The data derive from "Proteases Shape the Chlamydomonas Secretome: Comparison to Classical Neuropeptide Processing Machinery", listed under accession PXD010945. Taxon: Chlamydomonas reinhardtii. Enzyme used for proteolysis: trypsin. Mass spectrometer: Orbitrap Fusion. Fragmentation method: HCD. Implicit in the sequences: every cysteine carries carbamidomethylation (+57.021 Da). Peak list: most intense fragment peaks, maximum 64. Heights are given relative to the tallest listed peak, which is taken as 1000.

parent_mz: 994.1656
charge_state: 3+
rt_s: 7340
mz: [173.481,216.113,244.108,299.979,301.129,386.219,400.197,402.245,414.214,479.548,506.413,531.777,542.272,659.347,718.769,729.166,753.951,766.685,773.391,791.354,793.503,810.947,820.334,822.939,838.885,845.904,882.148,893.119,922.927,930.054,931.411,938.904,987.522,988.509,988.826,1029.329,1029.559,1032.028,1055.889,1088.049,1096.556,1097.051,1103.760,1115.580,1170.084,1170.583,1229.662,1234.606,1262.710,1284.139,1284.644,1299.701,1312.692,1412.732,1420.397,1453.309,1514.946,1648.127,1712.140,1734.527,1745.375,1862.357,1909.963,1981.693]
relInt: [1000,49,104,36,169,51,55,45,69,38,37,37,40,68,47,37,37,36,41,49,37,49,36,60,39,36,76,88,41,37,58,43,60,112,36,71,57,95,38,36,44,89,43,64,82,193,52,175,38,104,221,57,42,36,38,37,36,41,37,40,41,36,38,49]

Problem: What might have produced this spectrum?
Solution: GWGIVEFESPEEALHAIQTLNGAELGGR
Conf.: 0.99

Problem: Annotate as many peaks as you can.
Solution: 1284.644 [y24(2+) 13C]; 1170.583 [y22(2+) 13C]; 1234.606 [y23(2+)]; 301.129 [b3]; 988.509 [y19(2+)]; 244.108 [b2]; 1284.139 [y24(2+)]; 1032.028 [y20(2+)]; 1097.051 [y21(2+) 13C]; 1170.084 [y22(2+)]; 414.214 [b4]; 659.347 [y7]; 1115.580 [y11]; 987.522 [y10]; 1299.701 [y13]; 386.219 [a4]; 810.947 [y16(2+)]; 216.113 [a2]; 402.245 [y4]; 1096.556 [y21(2+)]; 773.391 [y8]

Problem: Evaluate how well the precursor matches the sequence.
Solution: With a calculated m/z of 994.1648, the error comes to +0.8 ppm.

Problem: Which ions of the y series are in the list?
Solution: y4, y7, y8, y10, y11, y13, y16, y19, y20, y21, y22, y23 and y24.

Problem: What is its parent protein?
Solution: Gbp1p (GBP1, Q39568), residues 52 to 79.

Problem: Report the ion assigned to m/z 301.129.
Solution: The annotation at m/z 301.129 is b3, which stands for the first 3 residues (GWG), charge 1+.